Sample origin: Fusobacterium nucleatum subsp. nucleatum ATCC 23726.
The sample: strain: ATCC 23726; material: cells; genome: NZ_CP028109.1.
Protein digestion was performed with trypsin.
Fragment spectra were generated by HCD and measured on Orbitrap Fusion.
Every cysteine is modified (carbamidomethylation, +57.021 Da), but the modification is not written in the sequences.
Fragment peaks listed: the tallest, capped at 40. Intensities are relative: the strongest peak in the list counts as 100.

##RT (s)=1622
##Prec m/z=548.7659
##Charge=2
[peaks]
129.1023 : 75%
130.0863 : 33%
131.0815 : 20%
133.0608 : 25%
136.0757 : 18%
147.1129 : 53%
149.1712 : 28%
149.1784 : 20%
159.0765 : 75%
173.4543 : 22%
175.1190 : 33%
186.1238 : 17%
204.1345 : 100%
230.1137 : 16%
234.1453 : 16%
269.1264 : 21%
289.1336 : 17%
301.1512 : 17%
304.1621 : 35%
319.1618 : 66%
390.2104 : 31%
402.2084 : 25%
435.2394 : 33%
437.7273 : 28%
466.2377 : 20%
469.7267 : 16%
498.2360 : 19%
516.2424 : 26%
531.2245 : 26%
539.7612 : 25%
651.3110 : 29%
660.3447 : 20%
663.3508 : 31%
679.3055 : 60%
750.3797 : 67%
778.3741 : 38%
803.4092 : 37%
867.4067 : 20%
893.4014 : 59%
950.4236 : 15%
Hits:
1. REETYVDGK [80%]
2. REETYVN(deam)GK [10%]
The evidence is split between these peptides.
Identified fragments (best match): 204.1345 y_2; 129.1023 y_1-H2O; 750.3797 a_6; 319.1618 y_3; 679.3055 b_5; 893.4014 b_7; 147.1129 y_1; 778.3741 b_6; 130.0863 y_1-NH3; 651.3110 a_5; 516.2424 b_4; 539.7612 p-H2O++; 269.1264 b_2-NH3; 498.2360 b_4-H2O; 136.0757 immonium Y; 301.1512 y_3-H2O; 186.1238 y_2-H2O; 950.4236 b_8